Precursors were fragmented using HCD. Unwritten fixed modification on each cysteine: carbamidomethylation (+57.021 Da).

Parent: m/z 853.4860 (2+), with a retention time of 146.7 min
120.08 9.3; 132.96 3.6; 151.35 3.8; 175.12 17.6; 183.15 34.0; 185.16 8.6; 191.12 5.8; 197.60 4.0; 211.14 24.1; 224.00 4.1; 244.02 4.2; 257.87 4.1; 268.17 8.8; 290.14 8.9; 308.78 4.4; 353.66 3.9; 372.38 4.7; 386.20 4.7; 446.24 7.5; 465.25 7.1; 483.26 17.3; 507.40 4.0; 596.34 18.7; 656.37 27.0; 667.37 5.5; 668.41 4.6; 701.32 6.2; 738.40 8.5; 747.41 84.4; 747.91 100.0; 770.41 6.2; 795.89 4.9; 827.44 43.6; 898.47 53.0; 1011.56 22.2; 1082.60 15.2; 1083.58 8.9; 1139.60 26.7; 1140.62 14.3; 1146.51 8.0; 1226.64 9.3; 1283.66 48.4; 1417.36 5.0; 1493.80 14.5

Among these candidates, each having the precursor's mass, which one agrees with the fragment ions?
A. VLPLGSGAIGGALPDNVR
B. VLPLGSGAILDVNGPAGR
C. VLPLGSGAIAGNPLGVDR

Option C, VLPLGSGAIAGNPLGVDR. The matched b and y ions number 9 for A, 9 for B and 14 for C.

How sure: high
Annotation: 175.12 is y1; 183.15 is int(LP-CO); 185.16 is a2; 211.14 is int(LP); 268.17 is int(PLG); 290.14 is y2; 446.24 is y4; 483.26 is int(PLGSGA); 656.37 is y6; 738.40 is y16-H2O^2; 747.41 is y16^2; 747.91 is y16^2 13C; 770.41 is y7; 827.44 is y8; 898.47 is y9; 1011.56 is y10; 1082.60 is y11; 1139.60 is y12; 1226.64 is y13; 1283.66 is y14; 1493.80 is y16